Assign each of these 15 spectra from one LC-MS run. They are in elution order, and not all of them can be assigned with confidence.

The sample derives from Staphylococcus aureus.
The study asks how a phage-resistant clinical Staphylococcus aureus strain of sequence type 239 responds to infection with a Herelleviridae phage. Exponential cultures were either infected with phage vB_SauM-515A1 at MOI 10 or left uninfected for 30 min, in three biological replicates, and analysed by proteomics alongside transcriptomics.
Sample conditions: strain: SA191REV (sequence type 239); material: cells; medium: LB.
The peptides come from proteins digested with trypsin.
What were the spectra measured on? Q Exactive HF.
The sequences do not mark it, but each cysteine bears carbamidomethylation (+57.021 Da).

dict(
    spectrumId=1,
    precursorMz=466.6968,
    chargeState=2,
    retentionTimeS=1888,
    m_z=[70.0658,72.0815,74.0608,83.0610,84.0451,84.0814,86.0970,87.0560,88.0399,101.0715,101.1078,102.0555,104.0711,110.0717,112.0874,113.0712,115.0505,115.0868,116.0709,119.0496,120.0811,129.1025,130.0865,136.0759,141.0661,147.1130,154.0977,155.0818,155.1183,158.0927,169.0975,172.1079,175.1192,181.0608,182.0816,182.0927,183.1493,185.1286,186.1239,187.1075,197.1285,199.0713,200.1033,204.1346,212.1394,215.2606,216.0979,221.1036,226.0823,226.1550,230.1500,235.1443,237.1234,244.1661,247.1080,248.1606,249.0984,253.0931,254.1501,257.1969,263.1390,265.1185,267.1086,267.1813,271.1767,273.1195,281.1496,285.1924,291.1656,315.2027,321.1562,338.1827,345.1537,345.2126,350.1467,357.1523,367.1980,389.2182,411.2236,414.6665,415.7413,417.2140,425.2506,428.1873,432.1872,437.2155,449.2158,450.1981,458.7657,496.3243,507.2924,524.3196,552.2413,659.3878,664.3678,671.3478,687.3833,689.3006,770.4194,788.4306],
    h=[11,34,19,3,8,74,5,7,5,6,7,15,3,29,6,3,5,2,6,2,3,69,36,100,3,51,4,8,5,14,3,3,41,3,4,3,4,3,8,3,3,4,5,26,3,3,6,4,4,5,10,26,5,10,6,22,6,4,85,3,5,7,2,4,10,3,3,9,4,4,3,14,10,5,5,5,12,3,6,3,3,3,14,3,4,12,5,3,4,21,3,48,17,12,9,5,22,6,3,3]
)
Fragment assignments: 175.1192: y1, 437.2155: y3, 552.2413: y4, 689.3006: y5, 345.1537: y5(2+), 158.0927: y1-NH3, 273.1195: y2-NH3, 226.0823: b2-H2O, 87.0560: a1, 216.0979: a2, 84.0451: imm E-H2O, 88.0399: imm D, 102.0555: imm E, 110.0717: imm H, 112.0874: imm R-NH3, 120.0811: imm F
Sequence: NEHDFDR [60%]

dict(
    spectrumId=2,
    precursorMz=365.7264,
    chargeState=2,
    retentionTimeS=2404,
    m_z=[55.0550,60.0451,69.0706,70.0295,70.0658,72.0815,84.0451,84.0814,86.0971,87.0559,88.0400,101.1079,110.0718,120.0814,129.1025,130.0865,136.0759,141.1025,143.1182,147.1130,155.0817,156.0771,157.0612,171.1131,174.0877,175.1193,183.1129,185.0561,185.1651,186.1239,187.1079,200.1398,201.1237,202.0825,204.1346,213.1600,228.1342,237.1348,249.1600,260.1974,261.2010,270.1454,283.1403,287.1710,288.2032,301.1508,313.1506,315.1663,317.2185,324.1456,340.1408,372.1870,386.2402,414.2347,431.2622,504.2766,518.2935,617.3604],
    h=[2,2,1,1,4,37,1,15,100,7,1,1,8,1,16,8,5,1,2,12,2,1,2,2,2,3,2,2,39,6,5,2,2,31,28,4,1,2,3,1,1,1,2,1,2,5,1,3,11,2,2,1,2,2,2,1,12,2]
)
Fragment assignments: 147.1130: y1, 204.1346: y2, 317.2185: y3, 431.2622: y4, 518.2935: y5, 617.3604: y6, 213.1600: b2, 414.2347: b4, 129.1025: y1-H2O, 130.0865: y1-NH3, 186.1239: y2-H2O, 187.1079: y2-NH3, 185.1651: a2, 386.2402: a4, 143.1182: internal IG-CO, 171.1131: internal IG, 174.0877: internal SN-CO, 200.1398: internal NI-CO, 202.0825: internal SN, 228.1342: internal NI, 283.1403: internal VSN-H2O, 301.1508: internal VSN, 315.1663: internal SNI, 372.1870: internal SNIG, 60.0451: imm S, 72.0815: imm V, 84.0814: imm K-NH3, 86.0971: imm L/I, 87.0559: imm N, 101.1079: imm K
Sequence: LVSNIGK [95%]
Theoretical neutral mass: 729.4385 Da; Error: -0.3 ppm

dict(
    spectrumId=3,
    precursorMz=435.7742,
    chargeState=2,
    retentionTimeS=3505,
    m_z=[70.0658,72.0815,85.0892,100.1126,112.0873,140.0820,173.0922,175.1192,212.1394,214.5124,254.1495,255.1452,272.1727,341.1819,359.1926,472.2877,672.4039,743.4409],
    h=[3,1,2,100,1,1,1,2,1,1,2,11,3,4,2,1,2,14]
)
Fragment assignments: 672.4039: y6, 70.0658: imm P, 72.0815: imm V
Sequence: VVAPTKQK [50%]

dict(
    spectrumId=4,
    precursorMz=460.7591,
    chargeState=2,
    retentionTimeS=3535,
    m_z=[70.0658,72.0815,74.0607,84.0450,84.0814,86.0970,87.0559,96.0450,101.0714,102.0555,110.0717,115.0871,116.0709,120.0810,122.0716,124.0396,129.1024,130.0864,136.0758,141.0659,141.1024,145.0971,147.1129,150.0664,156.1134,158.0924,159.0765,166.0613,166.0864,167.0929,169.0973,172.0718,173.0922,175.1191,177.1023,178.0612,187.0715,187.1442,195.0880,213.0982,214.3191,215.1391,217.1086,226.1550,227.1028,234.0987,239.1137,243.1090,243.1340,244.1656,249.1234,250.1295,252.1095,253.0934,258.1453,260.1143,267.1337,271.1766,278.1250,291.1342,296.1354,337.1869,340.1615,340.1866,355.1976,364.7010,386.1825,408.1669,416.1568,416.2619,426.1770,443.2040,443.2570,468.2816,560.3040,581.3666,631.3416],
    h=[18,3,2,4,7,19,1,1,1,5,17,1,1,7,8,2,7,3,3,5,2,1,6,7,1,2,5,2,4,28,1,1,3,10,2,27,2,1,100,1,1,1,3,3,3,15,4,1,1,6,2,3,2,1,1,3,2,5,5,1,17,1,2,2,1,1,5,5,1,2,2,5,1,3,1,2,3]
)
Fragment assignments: no assignments
Sequence: unassigned
Part of the spectrum fits: KPELLAPAGNLEK [z=3] - 147.1129: y1, 226.1550: b2, 355.1976: b3, 468.2816: b4, 560.3040: y5, 581.3666: b5, 631.3416: y6

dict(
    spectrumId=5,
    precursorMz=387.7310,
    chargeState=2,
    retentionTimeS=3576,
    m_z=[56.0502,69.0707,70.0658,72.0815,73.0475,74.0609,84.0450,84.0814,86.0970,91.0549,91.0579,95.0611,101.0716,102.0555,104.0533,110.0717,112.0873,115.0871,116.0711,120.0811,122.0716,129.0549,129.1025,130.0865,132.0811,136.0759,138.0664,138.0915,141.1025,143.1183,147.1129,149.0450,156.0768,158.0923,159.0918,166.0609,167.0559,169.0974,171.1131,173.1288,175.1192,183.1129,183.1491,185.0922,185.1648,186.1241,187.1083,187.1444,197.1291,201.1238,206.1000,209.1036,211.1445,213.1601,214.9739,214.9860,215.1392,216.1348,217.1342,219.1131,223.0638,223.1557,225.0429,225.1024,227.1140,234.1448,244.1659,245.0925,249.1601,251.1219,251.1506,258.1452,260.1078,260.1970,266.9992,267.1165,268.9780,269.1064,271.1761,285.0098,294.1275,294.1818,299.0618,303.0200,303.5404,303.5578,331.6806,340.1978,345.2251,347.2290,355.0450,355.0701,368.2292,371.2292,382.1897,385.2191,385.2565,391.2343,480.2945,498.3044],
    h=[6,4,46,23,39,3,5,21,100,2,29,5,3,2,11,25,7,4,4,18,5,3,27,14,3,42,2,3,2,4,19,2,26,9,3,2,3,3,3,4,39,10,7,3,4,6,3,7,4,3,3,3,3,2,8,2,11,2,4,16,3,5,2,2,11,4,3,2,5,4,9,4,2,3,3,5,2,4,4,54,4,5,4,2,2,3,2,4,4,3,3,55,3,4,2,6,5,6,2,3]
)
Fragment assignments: no assignments
Sequence: unknown

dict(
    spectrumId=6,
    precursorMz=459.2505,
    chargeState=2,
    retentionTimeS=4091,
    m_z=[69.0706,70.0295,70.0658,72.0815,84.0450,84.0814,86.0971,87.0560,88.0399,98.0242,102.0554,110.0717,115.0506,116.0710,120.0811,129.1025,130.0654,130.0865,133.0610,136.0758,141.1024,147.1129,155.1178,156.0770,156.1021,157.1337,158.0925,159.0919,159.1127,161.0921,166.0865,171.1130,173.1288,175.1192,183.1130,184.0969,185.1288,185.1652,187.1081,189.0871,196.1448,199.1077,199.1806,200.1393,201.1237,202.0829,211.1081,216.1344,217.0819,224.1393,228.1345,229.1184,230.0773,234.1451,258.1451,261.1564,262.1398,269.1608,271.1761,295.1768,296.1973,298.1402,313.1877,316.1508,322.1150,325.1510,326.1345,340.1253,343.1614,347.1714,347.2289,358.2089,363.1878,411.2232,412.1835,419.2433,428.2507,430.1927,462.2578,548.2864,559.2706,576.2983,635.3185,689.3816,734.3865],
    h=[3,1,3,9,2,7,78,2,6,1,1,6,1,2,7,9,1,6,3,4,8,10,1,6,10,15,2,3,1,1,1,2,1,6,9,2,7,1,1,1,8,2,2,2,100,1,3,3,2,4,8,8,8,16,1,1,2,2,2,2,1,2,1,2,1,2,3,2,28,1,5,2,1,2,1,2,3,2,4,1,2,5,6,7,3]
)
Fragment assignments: 147.1129: y1, 234.1451: y2, 347.2289: y3, 462.2578: y4, 576.2983: y5, 689.3816: y6, 229.1184: b2, 129.1025: y1-H2O, 130.0865: y1-NH3, 216.1344: y2-H2O, 559.2706: y5-NH3, 211.1081: b2-H2O, 88.0399: a1, 201.1237: a2, 200.1393: internal LN-CO, 202.0829: internal ND-CO, 228.1345: internal LN, 230.0773: internal ND, 298.1402: internal DIS-H2O, 316.1508: internal DIS, 343.1614: internal LND, 430.1927: internal NDIS, 84.0814: imm K-NH3, 86.0971: imm L/I, 87.0560: imm N
Sequence: DILNDISK [95%]
Theoretical neutral mass: 916.4866 Da; Error: -0.1 ppm

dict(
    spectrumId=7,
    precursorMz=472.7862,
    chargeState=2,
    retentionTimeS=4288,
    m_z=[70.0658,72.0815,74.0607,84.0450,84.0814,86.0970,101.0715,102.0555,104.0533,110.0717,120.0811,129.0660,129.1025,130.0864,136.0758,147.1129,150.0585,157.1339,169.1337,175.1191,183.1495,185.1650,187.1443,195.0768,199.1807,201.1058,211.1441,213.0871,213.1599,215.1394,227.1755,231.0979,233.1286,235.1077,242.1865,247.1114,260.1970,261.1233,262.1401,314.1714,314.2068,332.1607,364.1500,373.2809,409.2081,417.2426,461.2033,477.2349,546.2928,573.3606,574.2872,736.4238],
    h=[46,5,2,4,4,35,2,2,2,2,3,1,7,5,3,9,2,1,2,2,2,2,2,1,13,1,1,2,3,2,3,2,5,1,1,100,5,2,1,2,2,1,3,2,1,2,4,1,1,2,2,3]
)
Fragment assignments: 147.1129: y1, 260.1970: y2, 373.2809: y3, 129.1025: y1-H2O, 130.0864: y1-NH3, 242.1865: y2-H2O, 102.0555: a1, 231.0979: a2, 314.2068: internal TIV, 72.0815: imm V, 74.0607: imm T, 84.0450: imm E-H2O, 84.0814: imm K-NH3, 86.0970: imm L/I
Sequence: EETIVLLK [45%]

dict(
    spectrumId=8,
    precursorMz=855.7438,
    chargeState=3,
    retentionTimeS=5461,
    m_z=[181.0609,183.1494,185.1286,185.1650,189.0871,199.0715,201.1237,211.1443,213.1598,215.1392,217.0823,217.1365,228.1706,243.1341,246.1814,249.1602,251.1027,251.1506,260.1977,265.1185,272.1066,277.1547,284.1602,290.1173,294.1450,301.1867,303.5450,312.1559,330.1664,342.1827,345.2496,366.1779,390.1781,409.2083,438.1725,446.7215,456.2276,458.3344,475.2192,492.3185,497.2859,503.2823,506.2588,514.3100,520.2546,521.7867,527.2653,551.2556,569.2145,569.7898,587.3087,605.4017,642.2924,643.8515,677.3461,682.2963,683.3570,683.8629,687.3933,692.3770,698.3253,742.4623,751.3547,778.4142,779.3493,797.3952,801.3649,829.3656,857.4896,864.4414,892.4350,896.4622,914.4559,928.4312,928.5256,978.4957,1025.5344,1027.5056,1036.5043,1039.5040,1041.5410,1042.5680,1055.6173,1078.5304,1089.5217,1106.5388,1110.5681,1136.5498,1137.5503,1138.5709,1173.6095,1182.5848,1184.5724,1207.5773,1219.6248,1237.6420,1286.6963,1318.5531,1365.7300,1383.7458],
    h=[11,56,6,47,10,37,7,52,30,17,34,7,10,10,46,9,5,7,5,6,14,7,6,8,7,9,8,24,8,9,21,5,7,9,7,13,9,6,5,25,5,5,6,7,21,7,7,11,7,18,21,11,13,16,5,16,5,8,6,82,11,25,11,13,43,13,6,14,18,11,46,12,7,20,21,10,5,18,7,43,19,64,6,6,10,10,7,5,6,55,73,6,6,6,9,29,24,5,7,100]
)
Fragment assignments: no assignments
Sequence: unassigned

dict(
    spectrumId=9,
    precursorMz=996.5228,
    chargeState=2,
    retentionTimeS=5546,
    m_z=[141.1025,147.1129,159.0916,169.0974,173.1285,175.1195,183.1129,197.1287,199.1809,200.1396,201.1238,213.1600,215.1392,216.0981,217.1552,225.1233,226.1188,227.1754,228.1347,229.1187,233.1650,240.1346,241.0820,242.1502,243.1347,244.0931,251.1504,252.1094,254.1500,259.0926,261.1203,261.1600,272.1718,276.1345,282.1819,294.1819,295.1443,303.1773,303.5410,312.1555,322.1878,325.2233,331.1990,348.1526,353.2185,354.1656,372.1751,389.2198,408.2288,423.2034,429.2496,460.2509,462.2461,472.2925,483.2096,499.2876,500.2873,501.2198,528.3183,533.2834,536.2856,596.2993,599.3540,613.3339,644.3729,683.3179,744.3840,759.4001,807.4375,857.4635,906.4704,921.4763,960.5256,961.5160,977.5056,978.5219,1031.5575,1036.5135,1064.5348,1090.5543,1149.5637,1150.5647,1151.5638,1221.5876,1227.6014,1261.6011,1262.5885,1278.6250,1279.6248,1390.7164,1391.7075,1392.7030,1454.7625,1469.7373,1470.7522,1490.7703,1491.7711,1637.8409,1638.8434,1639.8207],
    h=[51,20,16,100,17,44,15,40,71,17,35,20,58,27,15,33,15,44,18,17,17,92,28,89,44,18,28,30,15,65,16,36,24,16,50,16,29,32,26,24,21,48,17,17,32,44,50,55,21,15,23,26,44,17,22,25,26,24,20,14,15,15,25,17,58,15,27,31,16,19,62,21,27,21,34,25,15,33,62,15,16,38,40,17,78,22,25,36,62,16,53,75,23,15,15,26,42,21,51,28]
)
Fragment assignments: no assignments
Sequence: unassigned
Part of the spectrum fits: APAIFVIQNNNYAISTPR [z=2] - 169.0974: b2, 175.1195: y1, 240.1346: b3, 272.1718: y2, 353.2185: b4, 460.2509: y4, 500.2873: b5, 599.3540: b6, 644.3729: y6, 807.4375: y7, 921.4763: y8, 1149.5637: y10, 1390.7164: y12

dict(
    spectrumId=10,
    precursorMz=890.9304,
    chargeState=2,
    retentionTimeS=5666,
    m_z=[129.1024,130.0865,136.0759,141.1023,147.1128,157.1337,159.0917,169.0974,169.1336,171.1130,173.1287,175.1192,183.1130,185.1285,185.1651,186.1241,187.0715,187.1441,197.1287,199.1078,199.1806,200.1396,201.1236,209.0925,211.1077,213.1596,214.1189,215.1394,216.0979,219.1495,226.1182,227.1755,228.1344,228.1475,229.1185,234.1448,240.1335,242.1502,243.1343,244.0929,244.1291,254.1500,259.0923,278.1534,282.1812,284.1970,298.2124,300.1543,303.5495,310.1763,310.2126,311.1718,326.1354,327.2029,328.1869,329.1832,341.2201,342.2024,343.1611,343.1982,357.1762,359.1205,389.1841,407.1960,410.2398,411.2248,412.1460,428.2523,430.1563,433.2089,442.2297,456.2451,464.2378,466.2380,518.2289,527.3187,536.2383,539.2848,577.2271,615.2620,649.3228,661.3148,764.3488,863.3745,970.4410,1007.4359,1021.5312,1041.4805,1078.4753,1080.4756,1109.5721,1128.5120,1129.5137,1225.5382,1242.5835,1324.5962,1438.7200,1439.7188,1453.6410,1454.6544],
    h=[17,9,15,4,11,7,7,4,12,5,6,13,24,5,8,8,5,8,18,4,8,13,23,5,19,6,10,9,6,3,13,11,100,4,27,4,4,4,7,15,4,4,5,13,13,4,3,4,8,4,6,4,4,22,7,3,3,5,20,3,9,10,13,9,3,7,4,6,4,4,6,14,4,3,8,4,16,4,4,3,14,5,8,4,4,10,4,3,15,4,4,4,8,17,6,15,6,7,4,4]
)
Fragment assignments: no assignments
Sequence: no peptide assigned

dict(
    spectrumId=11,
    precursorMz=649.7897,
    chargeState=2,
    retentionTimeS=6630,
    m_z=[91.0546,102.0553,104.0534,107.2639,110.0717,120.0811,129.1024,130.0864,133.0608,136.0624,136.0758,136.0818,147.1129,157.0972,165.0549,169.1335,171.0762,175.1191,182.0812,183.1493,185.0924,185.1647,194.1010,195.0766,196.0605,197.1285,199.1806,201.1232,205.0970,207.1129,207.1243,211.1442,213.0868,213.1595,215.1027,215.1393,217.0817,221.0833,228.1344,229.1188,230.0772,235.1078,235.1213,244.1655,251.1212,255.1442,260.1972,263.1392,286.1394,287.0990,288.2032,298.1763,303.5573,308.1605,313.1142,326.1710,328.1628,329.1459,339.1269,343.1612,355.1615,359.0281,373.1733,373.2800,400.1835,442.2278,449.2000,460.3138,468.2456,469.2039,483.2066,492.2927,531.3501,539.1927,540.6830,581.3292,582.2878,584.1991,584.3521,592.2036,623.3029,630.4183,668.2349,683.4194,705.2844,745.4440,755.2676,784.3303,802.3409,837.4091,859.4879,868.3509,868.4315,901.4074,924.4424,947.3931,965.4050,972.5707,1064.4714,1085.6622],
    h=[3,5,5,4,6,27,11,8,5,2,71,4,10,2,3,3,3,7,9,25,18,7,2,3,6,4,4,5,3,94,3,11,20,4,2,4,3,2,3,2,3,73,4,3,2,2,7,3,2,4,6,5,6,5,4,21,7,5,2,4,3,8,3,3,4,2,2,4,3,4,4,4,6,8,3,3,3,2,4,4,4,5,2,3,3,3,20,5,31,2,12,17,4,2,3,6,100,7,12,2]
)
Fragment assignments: no assignments
Sequence: no reliable match
Part of the spectrum fits: DPLLNDVASLLK [z=2] - 147.1129: y1, 213.0868: b2, 260.1972: y2, 326.1710: b3, 373.2800: y3, 460.3138: y4, 531.3501: y5, 630.4183: y6, 745.4440: y7, 859.4879: y8, 972.5707: y9, 1085.6622: y10

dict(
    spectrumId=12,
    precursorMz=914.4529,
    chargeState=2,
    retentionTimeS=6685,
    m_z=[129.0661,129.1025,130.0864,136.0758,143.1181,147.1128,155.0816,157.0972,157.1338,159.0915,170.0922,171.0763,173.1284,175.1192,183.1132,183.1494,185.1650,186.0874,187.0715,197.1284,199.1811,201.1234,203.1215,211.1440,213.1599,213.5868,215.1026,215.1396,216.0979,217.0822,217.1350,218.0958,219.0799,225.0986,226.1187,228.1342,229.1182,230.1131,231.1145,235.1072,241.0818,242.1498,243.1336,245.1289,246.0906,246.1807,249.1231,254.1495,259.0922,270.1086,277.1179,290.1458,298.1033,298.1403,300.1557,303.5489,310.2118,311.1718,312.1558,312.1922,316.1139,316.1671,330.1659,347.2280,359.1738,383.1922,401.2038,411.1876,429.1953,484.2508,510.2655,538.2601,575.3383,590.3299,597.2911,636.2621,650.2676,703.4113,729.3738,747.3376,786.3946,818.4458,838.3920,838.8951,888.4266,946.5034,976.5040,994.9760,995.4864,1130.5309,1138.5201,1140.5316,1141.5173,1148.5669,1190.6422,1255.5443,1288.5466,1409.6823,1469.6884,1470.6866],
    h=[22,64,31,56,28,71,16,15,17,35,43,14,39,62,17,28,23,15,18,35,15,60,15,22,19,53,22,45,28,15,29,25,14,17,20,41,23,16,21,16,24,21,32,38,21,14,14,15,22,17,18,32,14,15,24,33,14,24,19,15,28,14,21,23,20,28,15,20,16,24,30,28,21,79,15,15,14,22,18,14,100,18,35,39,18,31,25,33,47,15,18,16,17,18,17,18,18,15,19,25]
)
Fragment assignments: no assignments
Sequence: not identified

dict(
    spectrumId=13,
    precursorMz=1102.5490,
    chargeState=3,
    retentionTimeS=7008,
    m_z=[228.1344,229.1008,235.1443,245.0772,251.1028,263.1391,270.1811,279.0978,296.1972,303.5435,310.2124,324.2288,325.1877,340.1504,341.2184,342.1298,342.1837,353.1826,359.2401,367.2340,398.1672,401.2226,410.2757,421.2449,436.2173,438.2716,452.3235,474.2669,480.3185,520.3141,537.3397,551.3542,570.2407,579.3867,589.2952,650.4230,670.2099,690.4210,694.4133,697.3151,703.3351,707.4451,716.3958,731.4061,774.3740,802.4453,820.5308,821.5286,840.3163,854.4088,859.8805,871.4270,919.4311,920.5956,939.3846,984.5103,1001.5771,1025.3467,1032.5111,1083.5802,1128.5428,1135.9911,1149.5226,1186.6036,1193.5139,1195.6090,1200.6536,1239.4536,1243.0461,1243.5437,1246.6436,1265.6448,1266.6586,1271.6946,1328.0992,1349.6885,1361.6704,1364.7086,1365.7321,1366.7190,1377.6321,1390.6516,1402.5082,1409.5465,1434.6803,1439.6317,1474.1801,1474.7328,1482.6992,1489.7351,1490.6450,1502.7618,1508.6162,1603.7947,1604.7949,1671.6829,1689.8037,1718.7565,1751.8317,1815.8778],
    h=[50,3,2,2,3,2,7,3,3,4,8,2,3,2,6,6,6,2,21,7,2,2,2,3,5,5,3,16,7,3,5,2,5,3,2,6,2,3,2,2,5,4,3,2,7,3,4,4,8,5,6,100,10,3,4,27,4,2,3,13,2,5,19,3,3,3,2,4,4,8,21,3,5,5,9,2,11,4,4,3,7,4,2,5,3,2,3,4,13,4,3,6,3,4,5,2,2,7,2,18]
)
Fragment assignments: no assignments
Sequence: not identified

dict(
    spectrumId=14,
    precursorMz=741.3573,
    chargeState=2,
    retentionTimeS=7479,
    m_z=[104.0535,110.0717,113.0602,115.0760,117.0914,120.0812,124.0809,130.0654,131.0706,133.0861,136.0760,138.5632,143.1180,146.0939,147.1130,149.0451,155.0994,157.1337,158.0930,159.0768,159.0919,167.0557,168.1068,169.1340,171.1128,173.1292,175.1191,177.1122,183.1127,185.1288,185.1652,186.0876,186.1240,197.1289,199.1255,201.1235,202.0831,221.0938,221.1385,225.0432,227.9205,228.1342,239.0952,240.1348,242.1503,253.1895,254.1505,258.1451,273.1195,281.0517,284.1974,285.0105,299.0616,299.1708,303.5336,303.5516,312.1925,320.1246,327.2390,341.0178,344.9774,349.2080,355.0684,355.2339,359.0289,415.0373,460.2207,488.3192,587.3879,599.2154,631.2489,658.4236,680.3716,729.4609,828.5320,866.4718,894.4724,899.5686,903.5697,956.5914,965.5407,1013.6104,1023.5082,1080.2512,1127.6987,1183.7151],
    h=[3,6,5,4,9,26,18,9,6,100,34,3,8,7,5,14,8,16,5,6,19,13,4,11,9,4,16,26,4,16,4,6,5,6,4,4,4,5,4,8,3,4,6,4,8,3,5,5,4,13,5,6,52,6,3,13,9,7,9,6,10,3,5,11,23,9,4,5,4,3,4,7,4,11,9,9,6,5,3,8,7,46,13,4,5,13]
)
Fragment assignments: no assignments
Sequence: not identified

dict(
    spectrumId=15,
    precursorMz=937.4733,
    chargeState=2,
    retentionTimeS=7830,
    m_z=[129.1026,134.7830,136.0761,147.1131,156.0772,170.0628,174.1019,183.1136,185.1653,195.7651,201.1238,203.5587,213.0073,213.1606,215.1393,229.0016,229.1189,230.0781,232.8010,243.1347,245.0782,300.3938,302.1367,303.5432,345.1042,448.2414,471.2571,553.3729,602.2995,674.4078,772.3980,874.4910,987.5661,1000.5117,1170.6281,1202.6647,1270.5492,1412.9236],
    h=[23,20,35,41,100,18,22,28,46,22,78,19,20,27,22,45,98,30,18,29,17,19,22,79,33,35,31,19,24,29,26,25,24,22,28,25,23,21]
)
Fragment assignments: no assignments
Sequence: none found